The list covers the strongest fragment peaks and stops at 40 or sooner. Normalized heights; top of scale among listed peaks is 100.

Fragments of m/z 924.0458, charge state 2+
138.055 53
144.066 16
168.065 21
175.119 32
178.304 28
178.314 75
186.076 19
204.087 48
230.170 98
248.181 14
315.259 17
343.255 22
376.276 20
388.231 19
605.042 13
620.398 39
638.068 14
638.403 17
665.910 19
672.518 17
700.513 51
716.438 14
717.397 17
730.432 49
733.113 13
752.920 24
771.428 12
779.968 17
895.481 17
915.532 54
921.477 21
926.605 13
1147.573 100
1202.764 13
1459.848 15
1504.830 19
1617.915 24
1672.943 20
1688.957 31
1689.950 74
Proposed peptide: (tmt)-LK(tmt)PELYQEVNR
Match probability: 0.99
Modified residues: a TMT 6/10/11-plex tag on the N-terminus and a TMT 6/10/11-plex tag on K2
Molecular formula: C78[13C]8H141N19[15N]2O23
Calculated monoisotopic mass: 1846.0718 Da
Precursor error: +2.8 ppm
Backbone bonds with an ion: 8 of 10
Termini: one end was not made by the enzyme
Ions assigned:
* 175.119 = y1
* 230.170 = whole tag
* 315.259 = a1
* 343.255 = b1
* 388.231 = y3
* 665.910 = b7++
* 672.518 = a2
* 700.513 = b2
* 730.432 = b8++
* 752.920 = y10++
* 779.968 = b9++
* 915.532 = precursor-NH3++
* 921.477 = y7
* 926.605 = b4
* 1147.573 = y9
* 1202.764 = b6
* 1459.848 = b8
* 1504.830 = y10

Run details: The sample analysed here came from Arabidopsis thaliana. Sample details: strain: Col-4; material: seedlings; genotype: wild type; medium: half-strength Murashige and Skoog, 1% sucrose, agar; fraction: 5. The digesting enzyme was trypsin. Fragmentation: HCD; instrument: Orbitrap Fusion Lumos.